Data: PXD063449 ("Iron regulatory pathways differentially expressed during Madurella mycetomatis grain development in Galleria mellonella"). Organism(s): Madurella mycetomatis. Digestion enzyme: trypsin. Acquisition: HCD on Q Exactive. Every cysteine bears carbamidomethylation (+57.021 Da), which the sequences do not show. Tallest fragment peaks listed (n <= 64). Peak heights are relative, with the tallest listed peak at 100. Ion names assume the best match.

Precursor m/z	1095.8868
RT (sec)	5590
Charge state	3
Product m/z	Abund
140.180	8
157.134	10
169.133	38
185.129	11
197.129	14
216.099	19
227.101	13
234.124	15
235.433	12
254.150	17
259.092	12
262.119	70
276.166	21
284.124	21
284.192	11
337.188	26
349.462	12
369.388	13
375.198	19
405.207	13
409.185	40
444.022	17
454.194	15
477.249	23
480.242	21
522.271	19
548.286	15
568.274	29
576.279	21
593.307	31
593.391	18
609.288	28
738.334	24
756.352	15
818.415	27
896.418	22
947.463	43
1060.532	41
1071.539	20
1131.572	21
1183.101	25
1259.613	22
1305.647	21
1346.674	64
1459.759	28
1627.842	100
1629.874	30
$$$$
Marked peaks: 157.134 -> a2, 169.133 -> internal PV-CO, 185.129 -> b2, 197.129 -> internal PV, 216.099 -> internal TN, 227.101 -> internal PE, 234.124 -> internal FN-CO, 254.150 -> internal GPV, 259.092 -> internal EE, 262.119 -> internal FN, 276.166 -> y2, 284.124 -> internal PEG, 405.207 -> y3, 409.185 -> internal FNF, 480.242 -> internal PEGPV, 522.271 -> y8-NH3^2, 568.274 -> y4, 576.279 -> b5-NH3, 593.307 -> b5, 609.288 -> internal PEGPVE, 818.415 -> y6, 947.463 -> y7, 1060.532 -> y8, 1131.572 -> y9, 1183.101 -> y21^2, 1259.613 -> y10, 1346.674 -> y11, 1459.759 -> y12, 1627.842 -> y14
Rank 1: AIFNFITNPEGPVEEPALSQAIEHLYETR
Conf.: near certain, 99%
Modified residues: none
Calculated monoisotopic mass: 3284.6354 Da
Mass error: +1.0 ppm
Bond coverage: 14 of 28
Source protein: Serine/threonine-protein kinase RIO1 (MMYC01_206781, A0A175W2G6)
Position in protein: 322-350
Order not shown by the fragments: A1-I2, F3-F5, I6-N8, P9-E15, P16-A17, H24-L25, T28-R29